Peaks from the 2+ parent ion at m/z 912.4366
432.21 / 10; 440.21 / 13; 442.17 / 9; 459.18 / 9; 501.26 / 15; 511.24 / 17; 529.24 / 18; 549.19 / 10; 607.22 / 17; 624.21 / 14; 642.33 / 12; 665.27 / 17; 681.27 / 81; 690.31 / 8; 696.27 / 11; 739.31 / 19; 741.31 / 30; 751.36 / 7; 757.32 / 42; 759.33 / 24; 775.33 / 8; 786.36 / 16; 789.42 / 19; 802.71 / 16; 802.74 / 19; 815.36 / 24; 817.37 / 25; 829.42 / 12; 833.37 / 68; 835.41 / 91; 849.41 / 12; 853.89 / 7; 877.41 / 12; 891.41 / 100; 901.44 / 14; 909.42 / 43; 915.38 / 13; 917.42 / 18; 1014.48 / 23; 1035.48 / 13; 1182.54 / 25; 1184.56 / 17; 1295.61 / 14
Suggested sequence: ATGLDALFDATIK[+100.0160]EMK
Assignment confidence: 0.25
Other contenders: ATGLDALFDATIKEMK[+100.0160], probability 0.10
These differ only in where the modification sits.
Neutral mass: 1822.859 Da
Fragment matches (top candidate):
- 849.41: y6
- 1035.48: y8
- 1182.54: y9
- 1295.61: y10
- 741.31: y12^2
- 529.24: b6
- 642.33: b7
- 789.42: b8
- 440.21: b5-H2O
- 511.24: b6-H2O
- 624.21: b7-H2O
- 501.26: a6

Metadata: The twelve runs share the code Eco41 and fall into three coded groups (A, C, D), four runs each. The digesting enzyme was trypsin. Fragment tolerance: 0.5 m/z.